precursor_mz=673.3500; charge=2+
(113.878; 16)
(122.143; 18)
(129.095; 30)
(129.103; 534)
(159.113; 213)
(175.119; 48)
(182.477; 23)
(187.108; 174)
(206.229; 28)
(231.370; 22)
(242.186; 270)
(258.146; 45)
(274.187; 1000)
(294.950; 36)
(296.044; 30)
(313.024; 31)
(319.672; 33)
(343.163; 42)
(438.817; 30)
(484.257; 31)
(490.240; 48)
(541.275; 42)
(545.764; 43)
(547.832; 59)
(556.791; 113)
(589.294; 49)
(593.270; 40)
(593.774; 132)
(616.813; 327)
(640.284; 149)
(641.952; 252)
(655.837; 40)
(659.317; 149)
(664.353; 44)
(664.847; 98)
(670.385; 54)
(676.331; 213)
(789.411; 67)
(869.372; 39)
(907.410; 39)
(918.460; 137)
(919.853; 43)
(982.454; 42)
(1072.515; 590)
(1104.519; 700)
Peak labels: 274.187 (y2) | 1104.519 (y10) | 1072.515 (b10) | 616.813 (y11^2+) | 242.186 (b2) | 676.331 (y6) | 918.460 (y8) | 664.847 (prec-17^2+) | 789.411 (y7) | 670.385 (b6) | 589.294 (y5) | 175.119 (y1) | 664.353 (prec-18^2+)
Shortlist:
1. IKGEELSEAN(deam)VR 0.99
Modifications: deamidation on N10 | Monoisotopic mass: 1344.6885 Da | Precursor mass error: -2.3 ppm | Explained intensity: 58% | Protein: Dynactin subunit 1 (DCTN1, Q14203) | Protein positions: 961-972 | Taxon: Homo sapiens | Neutral mass: 1344.685 Da

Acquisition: Sample species: Homo sapiens. Protease: trypsin. The spectra were recorded with HCD fragmentation.